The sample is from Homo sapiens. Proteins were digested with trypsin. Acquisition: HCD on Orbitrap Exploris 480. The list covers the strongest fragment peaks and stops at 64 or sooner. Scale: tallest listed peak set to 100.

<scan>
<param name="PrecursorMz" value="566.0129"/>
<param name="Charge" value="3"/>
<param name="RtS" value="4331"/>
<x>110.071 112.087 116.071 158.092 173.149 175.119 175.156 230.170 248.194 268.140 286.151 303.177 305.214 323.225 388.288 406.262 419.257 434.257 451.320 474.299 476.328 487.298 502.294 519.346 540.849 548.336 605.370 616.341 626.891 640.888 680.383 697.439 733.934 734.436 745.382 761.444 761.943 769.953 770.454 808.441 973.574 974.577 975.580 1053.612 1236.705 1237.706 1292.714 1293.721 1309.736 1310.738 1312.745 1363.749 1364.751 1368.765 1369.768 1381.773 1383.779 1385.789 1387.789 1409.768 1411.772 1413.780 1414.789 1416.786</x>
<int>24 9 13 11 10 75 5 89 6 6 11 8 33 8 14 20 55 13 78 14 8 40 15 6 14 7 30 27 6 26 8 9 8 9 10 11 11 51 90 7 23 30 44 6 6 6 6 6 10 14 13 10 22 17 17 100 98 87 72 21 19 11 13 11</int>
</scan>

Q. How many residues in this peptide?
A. Length: 9 residues.

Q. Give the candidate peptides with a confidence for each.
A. [TMTpro]-TLK[TMTpro]EEALQR
Chance of being right: 0.99

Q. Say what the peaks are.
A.
175.119 y1
303.177 y2
487.298 y4
616.341 y5
745.382 y6
406.262 b1
519.346 b2
476.328 b3 2+
540.849 b4 2+
605.370 b5 2+
640.888 b6 2+
158.092 y1-NH3
286.151 y2-NH3
112.087 imm R-NH3
305.214 tag ion

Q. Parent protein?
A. Beta-taxilin (TXLNB, Q8N3L3), residues 227 to 235.

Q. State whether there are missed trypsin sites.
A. The enzyme failed to cut after K3, giving a count of 1.

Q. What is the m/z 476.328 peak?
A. m/z 476.328 represents b3 2+, namely the first 3 residues (TLK), charge 2+.

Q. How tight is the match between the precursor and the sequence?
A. The calculated m/z is 566.0131, so the error is -0.4 ppm.